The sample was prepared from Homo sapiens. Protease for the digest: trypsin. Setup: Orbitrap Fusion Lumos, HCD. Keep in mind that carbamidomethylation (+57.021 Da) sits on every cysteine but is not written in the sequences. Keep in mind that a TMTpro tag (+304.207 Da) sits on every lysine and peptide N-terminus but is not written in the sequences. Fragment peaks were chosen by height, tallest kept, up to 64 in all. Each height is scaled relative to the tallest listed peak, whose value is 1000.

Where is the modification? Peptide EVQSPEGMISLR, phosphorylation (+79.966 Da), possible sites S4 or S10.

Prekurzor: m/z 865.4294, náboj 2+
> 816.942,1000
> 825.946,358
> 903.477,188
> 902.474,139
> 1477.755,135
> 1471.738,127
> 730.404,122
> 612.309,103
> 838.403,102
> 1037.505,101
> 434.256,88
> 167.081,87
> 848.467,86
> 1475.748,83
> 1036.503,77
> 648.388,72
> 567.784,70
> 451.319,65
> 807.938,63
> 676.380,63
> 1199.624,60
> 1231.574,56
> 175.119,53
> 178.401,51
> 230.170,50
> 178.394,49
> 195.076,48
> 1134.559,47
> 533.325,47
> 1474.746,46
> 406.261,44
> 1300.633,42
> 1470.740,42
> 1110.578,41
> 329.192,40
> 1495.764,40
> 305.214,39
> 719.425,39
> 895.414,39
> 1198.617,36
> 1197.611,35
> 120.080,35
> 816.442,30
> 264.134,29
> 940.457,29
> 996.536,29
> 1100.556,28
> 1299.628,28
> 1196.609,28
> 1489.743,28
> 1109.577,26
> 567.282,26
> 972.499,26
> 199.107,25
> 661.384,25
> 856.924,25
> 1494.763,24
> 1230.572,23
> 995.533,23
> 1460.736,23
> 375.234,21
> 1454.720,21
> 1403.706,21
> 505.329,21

The assignment to S4 agrees with y3 at 375.234, y6 at 676.380 and y8 at 902.474, while the assignment to S10 does not. The modification lies on S4, hence EVQS(+79.97)PEGMISLR.

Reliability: very high
Annotation: y1 (175.119) | intact tag (305.214) | y3 (375.234) | a1 (406.261) | b1 (434.256) | a2 (505.329) | b2 (533.325) | b3 (661.384) | y6 (676.380) | b4-H3PO4 (730.404) | prec-H3PO4 2+ (816.442) | y8 (902.474) | y11-H3PO4 (1198.617)